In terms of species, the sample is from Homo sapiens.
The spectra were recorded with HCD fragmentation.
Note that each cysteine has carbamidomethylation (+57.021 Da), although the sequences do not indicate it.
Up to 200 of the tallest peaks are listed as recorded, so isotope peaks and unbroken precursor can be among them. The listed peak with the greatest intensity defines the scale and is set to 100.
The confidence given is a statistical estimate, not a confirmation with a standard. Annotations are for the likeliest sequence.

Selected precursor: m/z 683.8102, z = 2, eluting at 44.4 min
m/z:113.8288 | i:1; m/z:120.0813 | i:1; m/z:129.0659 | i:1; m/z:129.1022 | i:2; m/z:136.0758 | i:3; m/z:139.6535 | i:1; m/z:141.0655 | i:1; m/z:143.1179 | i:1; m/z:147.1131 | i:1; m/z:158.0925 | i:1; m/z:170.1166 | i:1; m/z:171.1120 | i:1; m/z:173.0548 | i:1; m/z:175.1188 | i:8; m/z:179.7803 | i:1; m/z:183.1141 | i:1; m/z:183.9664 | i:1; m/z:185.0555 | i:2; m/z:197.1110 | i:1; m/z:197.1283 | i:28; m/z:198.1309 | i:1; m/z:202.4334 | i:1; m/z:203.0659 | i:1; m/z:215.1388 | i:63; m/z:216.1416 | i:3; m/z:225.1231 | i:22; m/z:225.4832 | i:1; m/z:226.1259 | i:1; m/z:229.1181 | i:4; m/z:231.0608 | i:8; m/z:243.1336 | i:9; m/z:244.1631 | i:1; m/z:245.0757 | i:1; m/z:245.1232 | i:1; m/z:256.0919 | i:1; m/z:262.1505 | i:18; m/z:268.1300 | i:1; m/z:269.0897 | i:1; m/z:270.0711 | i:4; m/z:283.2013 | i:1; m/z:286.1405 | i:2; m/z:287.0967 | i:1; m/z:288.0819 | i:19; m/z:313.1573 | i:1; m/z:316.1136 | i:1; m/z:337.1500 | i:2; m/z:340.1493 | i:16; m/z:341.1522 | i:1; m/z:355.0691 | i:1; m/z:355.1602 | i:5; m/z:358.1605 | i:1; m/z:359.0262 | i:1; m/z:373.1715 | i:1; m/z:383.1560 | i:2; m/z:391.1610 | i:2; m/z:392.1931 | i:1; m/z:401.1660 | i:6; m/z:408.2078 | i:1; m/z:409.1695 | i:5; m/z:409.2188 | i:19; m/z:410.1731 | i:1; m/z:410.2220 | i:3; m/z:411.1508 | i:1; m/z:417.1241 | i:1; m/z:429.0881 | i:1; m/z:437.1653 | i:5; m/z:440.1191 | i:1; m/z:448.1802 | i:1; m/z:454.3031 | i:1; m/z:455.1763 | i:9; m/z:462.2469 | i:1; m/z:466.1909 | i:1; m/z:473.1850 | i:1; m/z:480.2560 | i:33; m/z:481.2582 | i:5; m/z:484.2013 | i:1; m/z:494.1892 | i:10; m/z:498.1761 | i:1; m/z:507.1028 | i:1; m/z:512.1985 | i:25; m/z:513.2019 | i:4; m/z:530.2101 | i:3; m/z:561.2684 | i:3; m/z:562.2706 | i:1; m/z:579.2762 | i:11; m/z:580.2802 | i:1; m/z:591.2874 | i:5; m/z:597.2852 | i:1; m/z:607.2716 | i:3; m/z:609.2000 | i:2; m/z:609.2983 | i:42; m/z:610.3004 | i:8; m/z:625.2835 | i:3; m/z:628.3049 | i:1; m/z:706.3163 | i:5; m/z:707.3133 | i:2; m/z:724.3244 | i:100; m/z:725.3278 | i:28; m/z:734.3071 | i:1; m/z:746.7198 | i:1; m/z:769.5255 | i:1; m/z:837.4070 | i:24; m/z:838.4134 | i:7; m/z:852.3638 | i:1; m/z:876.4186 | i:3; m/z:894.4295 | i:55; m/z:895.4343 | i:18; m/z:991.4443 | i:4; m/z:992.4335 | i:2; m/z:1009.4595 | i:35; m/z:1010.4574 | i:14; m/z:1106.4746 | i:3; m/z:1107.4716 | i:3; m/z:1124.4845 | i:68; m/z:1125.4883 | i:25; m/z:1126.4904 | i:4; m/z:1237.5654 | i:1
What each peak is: 175.12 = y1, 262.15 = y2, 409.22 = y3, 480.26 = y4, 609.30 = y5, 724.32 = y6, 837.41 = y7, 894.43 = y8, 1009.46 = y9, 1124.48 = y10, 1237.57 = y11, 243.13 = b2, 358.16 = b3, 473.19 = b4, 530.21 = b5, 158.09 = y1-17, 245.12 = y2-17, 392.19 = y3-17, 462.25 = y4-18, 591.29 = y5-18, 706.32 = y6-18, 876.42 = y8-18, 991.44 = y9-18, 992.43 = y9-17, 1106.47 = y10-18, 225.12 = b2-18, 340.15 = b3-18, 455.18 = b4-18, 512.20 = b5-18, 625.28 = b6-18, 215.14 = a2, 143.12 = internal GL-28, 171.11 = internal GL, 173.05 = internal DG, 203.07 = internal DD-28, 229.12 = internal LD, 231.06 = internal DD, 245.08 = internal DE, 286.14 = internal DGL, 288.08 = internal DDG, 316.11 = internal DEA, 401.17 = internal LDDG, 120.08 = immonium F, 216.14 = a2 isotope, 226.13 = b2-18 isotope, 341.15 = b3-18 isotope, 410.22 = y3 isotope, 481.26 = y4 isotope, 513.20 = b5-18 isotope, 610.30 = y5 isotope, 707.31 = y6-18 isotope, 725.33 = y6 isotope, 838.41 = y7 isotope, 895.43 = y8 isotope, 1010.46 = y9 isotope, 1107.47 = y10-18 isotope, 1125.49 = y10 isotope, 1126.49 = y10 2nd isotope
Peptide call: ELDDGLDEAFSR
Confidence: 0.99
Next best: -
Theoretical neutral mass: 1365.6048 Da
Mass error: +0.7 ppm
Bonds covered: 11 of 11
Protein: Low density lipoprotein receptor adapter protein 1 (LDLRAP1, Q5SW96)
Organism: Homo sapiens
Observed mass: 1365.606 Da